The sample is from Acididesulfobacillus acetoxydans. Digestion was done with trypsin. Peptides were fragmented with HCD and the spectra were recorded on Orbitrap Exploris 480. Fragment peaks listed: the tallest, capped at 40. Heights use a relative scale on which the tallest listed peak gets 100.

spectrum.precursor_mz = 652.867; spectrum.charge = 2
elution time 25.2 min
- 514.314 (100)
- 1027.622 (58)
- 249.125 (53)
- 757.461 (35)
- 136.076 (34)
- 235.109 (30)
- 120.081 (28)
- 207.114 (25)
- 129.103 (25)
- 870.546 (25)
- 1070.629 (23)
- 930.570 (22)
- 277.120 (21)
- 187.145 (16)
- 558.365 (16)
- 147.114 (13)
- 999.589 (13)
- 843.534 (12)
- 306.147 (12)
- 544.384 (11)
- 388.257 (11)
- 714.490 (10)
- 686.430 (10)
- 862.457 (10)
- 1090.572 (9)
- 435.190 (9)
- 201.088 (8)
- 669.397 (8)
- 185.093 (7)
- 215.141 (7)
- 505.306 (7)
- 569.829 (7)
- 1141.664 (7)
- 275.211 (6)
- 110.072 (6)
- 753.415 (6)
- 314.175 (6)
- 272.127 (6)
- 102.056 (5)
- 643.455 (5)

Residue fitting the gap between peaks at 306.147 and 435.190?
The match is glutamate (E): gap 129.043, residue mass 129.043.

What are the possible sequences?
YAAELAQGIGAIK (0.99)

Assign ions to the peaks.
imm(E): 102.06
y1-H2O: 129.10
imm(Y): 136.08
y1: 147.11
a2: 207.11
b2: 235.11
internal AAE: 272.13
b3: 306.15
internal AEL: 314.18
y4: 388.26
b4: 435.19
y6: 558.37
y7-NH3: 669.40
y7: 686.43
y8: 757.46
y9: 870.55
y10: 999.59
y11: 1070.63
y12: 1141.66

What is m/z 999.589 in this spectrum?
The signal at m/z 999.589 corresponds to y10, namely the last 10 residues (ELAQGIGAIK), charge 1+.

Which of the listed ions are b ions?
b2, b3 and b4.